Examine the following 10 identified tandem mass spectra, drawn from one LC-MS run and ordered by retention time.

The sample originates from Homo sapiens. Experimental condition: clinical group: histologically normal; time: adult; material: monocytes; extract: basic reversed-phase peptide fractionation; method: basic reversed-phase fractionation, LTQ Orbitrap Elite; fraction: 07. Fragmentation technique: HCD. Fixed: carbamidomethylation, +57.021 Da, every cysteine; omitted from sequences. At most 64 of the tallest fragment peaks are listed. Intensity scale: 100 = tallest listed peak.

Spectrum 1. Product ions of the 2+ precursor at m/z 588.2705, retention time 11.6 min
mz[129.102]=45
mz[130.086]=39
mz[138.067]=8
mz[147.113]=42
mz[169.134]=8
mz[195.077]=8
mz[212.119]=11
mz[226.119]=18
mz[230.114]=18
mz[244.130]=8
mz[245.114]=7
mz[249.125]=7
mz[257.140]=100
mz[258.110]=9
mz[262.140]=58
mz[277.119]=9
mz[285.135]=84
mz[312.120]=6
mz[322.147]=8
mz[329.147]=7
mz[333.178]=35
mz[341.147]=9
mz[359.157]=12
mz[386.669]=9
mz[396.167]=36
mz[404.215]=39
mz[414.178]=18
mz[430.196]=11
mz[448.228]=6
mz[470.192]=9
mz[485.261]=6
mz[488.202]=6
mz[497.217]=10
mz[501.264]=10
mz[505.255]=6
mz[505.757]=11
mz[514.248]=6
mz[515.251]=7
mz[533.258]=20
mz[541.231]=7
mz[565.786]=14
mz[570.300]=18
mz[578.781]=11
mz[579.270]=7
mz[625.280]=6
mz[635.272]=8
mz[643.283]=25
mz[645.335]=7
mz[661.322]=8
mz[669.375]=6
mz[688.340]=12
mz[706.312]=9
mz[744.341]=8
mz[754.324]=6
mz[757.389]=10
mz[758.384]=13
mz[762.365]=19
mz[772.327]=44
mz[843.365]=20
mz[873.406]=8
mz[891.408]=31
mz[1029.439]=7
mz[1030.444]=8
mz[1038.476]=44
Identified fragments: 147.113 (y1); 262.140 (y2); 333.178 (y3); 404.215 (y4); 533.258 (y5); 661.322 (y6); 762.365 (y7); 891.408 (y8); 1038.476 (y9); 285.135 (b2); 414.178 (b3); 643.283 (b5); 322.147 (b5++); 772.327 (b6); 386.669 (b6++); 843.365 (b7); 1029.439 (b9); 129.102 (y1-H2O); 130.086 (y1-NH3); 244.130 (y2-H2O); 245.114 (y2-NH3); 515.251 (y5-H2O); 396.167 (b3-H2O); 497.217 (b4-H2O); 625.280 (b5-H2O); 754.324 (b6-H2O); 257.140 (a2); 579.270 (p-H2O++); 230.114 (internal TQ); 249.125 (internal FE-CO); 258.110 (internal QE); 277.119 (internal FE); 329.147 (internal QEA); 341.147 (internal ETQ-H2O); 359.157 (internal ETQ); 430.196 (internal TQEA); 488.202 (internal ETQE); 1030.444 (b9 isotope)
Proposed sequence: HFETQEAADK (high)

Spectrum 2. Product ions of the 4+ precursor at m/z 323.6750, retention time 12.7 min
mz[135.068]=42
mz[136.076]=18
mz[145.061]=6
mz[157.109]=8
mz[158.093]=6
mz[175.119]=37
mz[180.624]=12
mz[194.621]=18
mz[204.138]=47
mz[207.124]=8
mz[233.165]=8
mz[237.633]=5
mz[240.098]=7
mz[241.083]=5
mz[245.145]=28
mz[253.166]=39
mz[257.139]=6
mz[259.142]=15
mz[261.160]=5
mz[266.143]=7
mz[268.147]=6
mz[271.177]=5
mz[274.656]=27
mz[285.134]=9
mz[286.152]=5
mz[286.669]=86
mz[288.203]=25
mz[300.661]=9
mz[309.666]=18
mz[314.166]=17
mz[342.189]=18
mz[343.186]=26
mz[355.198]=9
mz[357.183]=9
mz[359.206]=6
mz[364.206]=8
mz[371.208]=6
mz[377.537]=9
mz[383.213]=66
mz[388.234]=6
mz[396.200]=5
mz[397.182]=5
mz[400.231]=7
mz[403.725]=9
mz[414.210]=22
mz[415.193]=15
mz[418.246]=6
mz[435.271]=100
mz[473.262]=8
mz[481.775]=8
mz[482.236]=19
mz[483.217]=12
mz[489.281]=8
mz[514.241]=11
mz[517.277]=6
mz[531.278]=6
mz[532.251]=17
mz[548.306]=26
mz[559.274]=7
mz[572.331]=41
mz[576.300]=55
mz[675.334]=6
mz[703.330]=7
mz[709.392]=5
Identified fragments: 175.119 (y1); 288.203 (y2); 435.271 (y3); 572.331 (y4); 286.669 (y4++); 709.392 (y5); 355.198 (y5++); 403.725 (y6++); 481.775 (y7++); 364.206 (y8+++); 383.213 (y9+++); 145.061 (b1); 157.109 (y1-H2O); 158.093 (y1-NH3); 271.177 (y2-NH3); 418.246 (y3-NH3); 473.262 (y7-NH3++); 703.330 (b6-NH3); 342.189 (internal GQR)
Proposed sequence: [Carbamyl]-TGQRPHHFLR (high)

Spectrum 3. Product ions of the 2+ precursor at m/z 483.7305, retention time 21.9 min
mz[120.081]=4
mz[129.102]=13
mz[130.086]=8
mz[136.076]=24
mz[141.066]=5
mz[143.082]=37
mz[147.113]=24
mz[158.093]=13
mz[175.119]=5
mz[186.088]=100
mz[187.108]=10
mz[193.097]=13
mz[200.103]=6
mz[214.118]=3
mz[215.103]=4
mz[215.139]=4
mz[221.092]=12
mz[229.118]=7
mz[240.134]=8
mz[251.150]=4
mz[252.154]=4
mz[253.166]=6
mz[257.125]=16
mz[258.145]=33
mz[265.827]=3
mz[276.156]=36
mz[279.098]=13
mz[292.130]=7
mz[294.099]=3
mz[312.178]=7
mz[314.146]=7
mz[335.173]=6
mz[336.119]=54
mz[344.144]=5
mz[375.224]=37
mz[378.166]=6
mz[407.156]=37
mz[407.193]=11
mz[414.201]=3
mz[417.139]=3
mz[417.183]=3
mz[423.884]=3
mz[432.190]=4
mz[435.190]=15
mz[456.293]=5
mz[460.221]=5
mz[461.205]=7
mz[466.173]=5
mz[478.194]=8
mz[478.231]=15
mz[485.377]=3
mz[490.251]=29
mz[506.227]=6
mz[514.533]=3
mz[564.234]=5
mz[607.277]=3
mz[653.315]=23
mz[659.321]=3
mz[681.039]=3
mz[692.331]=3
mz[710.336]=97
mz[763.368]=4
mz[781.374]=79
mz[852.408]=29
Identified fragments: 147.113 (y1); 276.156 (y2); 375.224 (y3); 490.251 (y4); 653.315 (y5); 710.336 (y6); 781.374 (y7); 852.408 (y8); 186.088 (b2); 257.125 (b3); 314.146 (b4); 129.102 (y1-H2O); 130.086 (y1-NH3); 258.145 (y2-H2O); 692.331 (y6-H2O); 763.368 (y7-H2O); 158.093 (a2); 143.082 (internal AA); 187.108 (internal DV-CO); 193.097 (internal GY-CO); 200.103 (internal AAG); 215.103 (internal DV); 221.092 (internal GY); 229.118 (internal VE); 279.098 (internal YD); 292.130 (internal AGY); 336.119 (internal GYD); 344.144 (internal DVE); 378.166 (internal YDV); 407.156 (internal AGYD); 435.190 (internal GYDV); 136.076 (imm(Y))
Proposed sequence: [Carbamyl]-AAAGYDVEK (high)

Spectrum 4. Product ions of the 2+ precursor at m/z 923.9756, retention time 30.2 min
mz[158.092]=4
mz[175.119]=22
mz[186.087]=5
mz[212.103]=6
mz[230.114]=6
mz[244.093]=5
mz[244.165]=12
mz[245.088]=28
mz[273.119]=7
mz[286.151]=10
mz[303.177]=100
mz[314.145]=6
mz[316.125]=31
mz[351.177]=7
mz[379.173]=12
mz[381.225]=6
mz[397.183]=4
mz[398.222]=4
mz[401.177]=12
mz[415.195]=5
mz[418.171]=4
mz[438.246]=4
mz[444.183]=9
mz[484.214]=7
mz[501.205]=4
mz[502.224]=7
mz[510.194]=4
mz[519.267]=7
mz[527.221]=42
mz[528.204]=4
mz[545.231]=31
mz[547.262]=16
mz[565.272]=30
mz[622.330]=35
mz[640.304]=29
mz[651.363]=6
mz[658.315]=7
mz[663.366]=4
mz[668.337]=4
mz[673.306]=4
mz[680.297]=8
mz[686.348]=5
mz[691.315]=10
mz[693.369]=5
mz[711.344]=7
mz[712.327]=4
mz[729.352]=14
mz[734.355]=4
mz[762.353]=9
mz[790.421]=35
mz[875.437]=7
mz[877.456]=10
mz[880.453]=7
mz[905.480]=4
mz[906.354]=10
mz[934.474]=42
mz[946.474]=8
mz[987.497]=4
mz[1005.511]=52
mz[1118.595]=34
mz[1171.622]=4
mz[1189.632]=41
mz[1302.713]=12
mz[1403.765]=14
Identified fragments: 244.165 (y2); 381.225 (y3); 438.246 (y4); 622.330 (y6); 693.369 (y7); 790.421 (y8); 877.456 (y9); 934.474 (y10); 1005.511 (y11); 1118.595 (y12); 1189.632 (y13); 1302.713 (y14); 1403.765 (y15); 245.088 (b3); 316.125 (b4); 444.183 (b5); 545.231 (b6); 658.315 (b7); 729.352 (b8); 987.497 (y11-H2O); 1171.622 (y13-H2O); 527.221 (b6-H2O); 528.204 (b6-NH3); 640.304 (b7-H2O); 711.344 (b8-H2O); 712.327 (b8-NH3); 186.087 (internal GGA); 212.103 (internal QT-H2O); 230.114 (internal QT); 314.145 (internal GGAQ); 379.173 (internal PSGH); 547.262 (internal PAPSGH)
Proposed sequence: [Carbamyl]-SGGAQTLALAGSPAPSGHPK (high)

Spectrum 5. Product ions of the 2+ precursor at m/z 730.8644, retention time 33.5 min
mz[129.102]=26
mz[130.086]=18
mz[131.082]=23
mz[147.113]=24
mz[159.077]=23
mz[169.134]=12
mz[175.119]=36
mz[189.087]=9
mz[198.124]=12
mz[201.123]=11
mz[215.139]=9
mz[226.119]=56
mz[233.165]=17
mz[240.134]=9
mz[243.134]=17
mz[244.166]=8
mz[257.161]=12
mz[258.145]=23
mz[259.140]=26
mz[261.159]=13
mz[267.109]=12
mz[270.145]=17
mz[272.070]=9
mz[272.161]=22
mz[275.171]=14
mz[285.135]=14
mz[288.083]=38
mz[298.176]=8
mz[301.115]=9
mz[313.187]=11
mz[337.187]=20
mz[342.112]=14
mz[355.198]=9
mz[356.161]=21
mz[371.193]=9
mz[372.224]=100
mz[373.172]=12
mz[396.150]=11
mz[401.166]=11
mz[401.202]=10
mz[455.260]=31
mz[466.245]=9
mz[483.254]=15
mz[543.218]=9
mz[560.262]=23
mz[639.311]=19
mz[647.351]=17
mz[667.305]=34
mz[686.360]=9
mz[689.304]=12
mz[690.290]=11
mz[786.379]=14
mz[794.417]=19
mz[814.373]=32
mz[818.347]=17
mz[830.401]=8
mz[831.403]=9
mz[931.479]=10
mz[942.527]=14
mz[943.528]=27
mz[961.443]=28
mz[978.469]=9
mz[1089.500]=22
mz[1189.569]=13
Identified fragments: 147.113 (y1); 275.171 (y2); 372.224 (y3); 647.351 (y5); 794.417 (y6); 931.479 (y7); 466.245 (y7++); 1189.569 (y9); 159.077 (b2); 272.161 (b3); 401.202 (b4); 667.305 (b6); 814.373 (b7); 961.443 (b8); 1089.500 (b9); 129.102 (y1-H2O); 130.086 (y1-NH3); 257.161 (y2-H2O); 258.145 (y2-NH3); 355.198 (y3-NH3); 483.254 (y4-NH3); 131.082 (a2); 244.166 (a3); 639.311 (a6); 786.379 (a7); 198.124 (internal QP-CO); 215.139 (internal IE-CO); 226.119 (internal QP); 243.134 (internal IE); 267.109 (internal EH); 285.135 (internal HF); 396.150 (internal EEH); 543.218 (internal EEHF); 560.262 (internal HFFQ)
Proposed sequence: SAIEEHFFQPQK (high)

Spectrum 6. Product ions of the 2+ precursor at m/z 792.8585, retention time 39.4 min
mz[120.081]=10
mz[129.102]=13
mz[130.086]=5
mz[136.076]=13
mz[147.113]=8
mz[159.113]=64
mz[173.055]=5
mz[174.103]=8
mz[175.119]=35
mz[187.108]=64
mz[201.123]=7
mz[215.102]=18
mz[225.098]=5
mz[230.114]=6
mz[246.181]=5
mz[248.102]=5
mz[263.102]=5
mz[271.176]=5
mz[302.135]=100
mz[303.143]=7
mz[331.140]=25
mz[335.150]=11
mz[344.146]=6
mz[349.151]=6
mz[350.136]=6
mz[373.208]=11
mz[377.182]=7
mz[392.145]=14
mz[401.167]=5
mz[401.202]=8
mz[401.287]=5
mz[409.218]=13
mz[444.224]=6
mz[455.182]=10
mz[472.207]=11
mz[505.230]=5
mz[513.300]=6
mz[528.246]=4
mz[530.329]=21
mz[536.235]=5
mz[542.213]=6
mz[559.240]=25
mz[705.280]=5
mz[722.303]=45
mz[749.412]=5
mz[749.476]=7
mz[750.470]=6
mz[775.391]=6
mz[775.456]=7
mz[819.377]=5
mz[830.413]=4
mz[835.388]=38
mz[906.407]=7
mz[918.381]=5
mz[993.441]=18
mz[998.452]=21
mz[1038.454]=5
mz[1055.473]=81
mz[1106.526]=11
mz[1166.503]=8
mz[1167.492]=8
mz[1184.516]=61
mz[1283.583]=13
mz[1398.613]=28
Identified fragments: 175.119 (y1); 335.150 (y2); 472.207 (y3); 559.240 (y4); 722.303 (y5); 835.388 (y6); 998.452 (y7); 1055.473 (y8); 1184.516 (y9); 1283.583 (y10); 1398.613 (y11); 187.108 (b2); 302.135 (b3); 401.202 (b4); 455.182 (y3-NH3); 542.213 (y4-NH3); 705.280 (y5-NH3); 1038.454 (y8-NH3); 1166.503 (y9-H2O); 1167.492 (y9-NH3); 159.113 (a2); 373.208 (a4); 215.102 (internal VD); 225.098 (internal SH); 344.146 (internal DVE); 350.136 (internal EGY); 401.167 (internal DVEG); 136.076 (imm(Y))
Proposed sequence: SVDVEGYIYSHCR (high)

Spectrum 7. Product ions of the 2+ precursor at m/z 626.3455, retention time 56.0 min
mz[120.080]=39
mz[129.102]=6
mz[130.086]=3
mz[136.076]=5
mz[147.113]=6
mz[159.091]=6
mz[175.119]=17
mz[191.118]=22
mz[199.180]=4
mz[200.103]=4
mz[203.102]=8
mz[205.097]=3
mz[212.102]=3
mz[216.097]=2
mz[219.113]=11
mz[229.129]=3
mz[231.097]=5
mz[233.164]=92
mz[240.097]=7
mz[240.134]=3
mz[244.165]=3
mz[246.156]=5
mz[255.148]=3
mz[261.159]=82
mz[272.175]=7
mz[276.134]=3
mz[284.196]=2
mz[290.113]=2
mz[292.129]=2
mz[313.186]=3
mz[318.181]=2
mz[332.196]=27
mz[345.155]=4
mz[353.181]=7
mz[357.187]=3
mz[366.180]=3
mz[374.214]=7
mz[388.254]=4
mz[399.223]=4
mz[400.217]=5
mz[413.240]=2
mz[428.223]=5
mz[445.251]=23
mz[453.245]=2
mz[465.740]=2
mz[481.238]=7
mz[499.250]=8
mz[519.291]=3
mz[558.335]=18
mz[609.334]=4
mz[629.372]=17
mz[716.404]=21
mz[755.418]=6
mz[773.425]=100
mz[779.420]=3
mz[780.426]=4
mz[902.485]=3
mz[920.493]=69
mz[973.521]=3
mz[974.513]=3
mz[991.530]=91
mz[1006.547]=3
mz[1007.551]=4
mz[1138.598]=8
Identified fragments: 175.119 (y1); 246.156 (y2); 374.214 (y3); 445.251 (y4); 558.335 (y5); 629.372 (y6); 716.404 (y7); 773.425 (y8); 920.493 (y9); 991.530 (y10); 1138.598 (y11); 261.159 (b2); 332.196 (b3); 229.129 (y2-NH3); 357.187 (y3-NH3); 428.223 (y4-NH3); 755.418 (y8-H2O); 902.485 (y9-H2O); 973.521 (y10-H2O); 233.164 (a2); 191.118 (internal FA-CO); 200.103 (internal AQ); 205.097 (internal FG); 216.097 (internal GSA); 219.113 (internal FA); 276.134 (internal AFG); 292.129 (internal FGS); 313.186 (internal LAQ); 366.180 (internal FAF); 120.080 (imm(F))
Proposed sequence: LFAFGSALAQAR (high)

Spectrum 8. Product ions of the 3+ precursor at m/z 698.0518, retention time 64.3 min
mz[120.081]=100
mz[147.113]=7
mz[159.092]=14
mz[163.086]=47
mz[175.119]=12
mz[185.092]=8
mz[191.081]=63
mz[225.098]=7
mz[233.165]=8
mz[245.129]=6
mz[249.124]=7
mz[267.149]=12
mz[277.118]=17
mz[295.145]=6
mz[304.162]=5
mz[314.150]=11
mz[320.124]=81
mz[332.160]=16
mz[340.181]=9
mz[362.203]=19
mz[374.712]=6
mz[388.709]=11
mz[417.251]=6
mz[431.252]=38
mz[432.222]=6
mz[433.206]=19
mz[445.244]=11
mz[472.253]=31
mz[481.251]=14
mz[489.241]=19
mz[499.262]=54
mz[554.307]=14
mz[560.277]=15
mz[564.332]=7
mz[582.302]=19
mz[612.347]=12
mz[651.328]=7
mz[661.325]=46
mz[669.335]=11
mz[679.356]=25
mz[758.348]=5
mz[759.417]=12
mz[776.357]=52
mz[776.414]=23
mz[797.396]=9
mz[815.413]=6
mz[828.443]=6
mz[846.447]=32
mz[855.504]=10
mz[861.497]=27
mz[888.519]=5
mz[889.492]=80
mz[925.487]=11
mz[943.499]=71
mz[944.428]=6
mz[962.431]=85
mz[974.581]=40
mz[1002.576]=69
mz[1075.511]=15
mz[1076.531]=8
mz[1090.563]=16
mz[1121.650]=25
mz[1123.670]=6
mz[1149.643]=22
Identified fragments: 147.113 (y1); 362.203 (y3); 499.262 (y4); 612.347 (y5); 759.417 (y6); 846.447 (y7); 943.499 (y8); 472.253 (y8++); 1090.563 (y9); 295.145 (b2); 564.332 (b4); 679.356 (b5); 340.181 (b5++); 776.414 (b6); 388.709 (b6++); 889.492 (b7); 1002.576 (b8); 1149.643 (b9); 481.251 (y4-H2O); 828.443 (y7-H2O); 925.487 (y8-H2O); 267.149 (a2); 861.497 (a7); 974.581 (a8); 1121.650 (a9); 185.092 (internal PS); 225.098 (internal HS); 245.129 (internal FP); 314.150 (internal FPS-H2O); 332.160 (internal FPS); 445.244 (internal LFPS); 582.302 (internal PSFIH); 669.335 (internal PSFIHS); 120.081 (imm(F))
Proposed sequence: FFIRDPILFPSFIHSQK (high)

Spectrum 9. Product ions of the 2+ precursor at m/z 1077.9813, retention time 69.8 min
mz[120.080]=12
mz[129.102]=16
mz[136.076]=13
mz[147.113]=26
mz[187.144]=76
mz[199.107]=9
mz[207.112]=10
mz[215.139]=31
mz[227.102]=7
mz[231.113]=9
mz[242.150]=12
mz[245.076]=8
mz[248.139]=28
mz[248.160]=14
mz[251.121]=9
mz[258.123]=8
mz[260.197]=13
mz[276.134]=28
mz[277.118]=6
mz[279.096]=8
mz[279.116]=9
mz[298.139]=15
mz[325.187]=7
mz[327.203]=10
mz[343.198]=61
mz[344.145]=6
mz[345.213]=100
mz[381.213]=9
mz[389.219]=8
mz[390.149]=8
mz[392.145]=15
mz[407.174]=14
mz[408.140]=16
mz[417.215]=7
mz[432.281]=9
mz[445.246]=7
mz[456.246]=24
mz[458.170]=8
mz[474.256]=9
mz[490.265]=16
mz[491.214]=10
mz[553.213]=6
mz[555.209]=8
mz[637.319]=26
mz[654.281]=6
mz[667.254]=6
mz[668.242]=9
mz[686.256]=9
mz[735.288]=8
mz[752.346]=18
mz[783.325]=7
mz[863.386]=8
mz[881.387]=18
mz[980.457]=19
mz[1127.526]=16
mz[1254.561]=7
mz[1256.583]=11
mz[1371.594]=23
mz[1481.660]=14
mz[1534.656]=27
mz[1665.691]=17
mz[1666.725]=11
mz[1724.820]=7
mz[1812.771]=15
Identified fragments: 147.113 (y1); 248.160 (y2); 345.213 (y3); 474.256 (y4); 637.319 (y5); 752.346 (y6); 881.387 (y7); 980.457 (y8); 1127.526 (y9); 1371.594 (y11); 1534.656 (y12); 1665.691 (y13); 1812.771 (y14); 215.139 (b2); 343.198 (b3); 490.265 (b4); 129.102 (y1-H2O); 327.203 (y3-H2O); 456.246 (y4-H2O); 863.386 (y7-H2O); 325.187 (b3-H2O); 187.144 (a2); 199.107 (internal PT); 227.102 (internal EP); 242.150 (internal LQ); 245.076 (internal DE); 248.139 (internal QF-CO); 251.121 (internal FM-CO); 276.134 (internal QF); 277.118 (internal EF); 279.096 (internal YD); 279.116 (internal FM); 344.145 (internal VED); 389.219 (internal LQF); 392.145 (internal DEF); 407.174 (internal QFM); 408.140 (internal YDE); 491.214 (internal DEFV); 555.209 (internal YDEF); 120.080 (imm(F)); 136.076 (imm(Y))
Proposed sequence: TLQFMYDEFVEDYEPTK (high)

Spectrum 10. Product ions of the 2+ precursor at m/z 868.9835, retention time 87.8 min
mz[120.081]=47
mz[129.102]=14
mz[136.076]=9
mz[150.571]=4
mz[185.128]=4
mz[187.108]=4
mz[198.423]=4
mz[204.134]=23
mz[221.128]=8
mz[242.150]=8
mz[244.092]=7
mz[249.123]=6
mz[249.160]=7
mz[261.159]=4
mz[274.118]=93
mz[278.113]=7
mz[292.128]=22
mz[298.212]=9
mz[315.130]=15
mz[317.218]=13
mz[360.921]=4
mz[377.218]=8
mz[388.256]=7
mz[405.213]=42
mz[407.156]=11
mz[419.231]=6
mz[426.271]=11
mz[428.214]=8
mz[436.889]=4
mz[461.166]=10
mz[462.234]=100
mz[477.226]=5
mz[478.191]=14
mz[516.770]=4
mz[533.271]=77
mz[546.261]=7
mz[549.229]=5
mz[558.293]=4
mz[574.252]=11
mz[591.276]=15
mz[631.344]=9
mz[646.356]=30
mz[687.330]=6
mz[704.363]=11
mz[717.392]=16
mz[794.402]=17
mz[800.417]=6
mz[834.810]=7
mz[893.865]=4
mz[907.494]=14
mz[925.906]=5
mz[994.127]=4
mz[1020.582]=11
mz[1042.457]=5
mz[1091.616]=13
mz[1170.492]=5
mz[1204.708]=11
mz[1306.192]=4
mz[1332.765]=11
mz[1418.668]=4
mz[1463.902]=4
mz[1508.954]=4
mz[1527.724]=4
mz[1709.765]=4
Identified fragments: 204.134 (y2); 317.218 (y3); 388.256 (y4); 631.344 (y6); 794.402 (y7); 907.494 (y8); 1020.582 (y9); 1091.616 (y10); 1332.765 (y13); 292.128 (b2); 405.213 (b3); 462.234 (b4); 533.271 (b5); 646.356 (b6); 717.392 (b7); 187.108 (y2-NH3); 274.118 (b2-H2O); 377.218 (a3); 185.128 (internal AL); 242.150 (internal LGA); 244.092 (internal NE); 261.159 (internal FL); 278.113 (internal YN); 298.212 (internal LAL); 315.130 (internal NEA); 407.156 (internal YNE); 428.214 (internal NEAL); 478.191 (internal YNEA); 120.081 (imm(F)); 136.076 (imm(Y))
Proposed sequence: [Carbamyl]-TFLGALALIYNEALKG (high)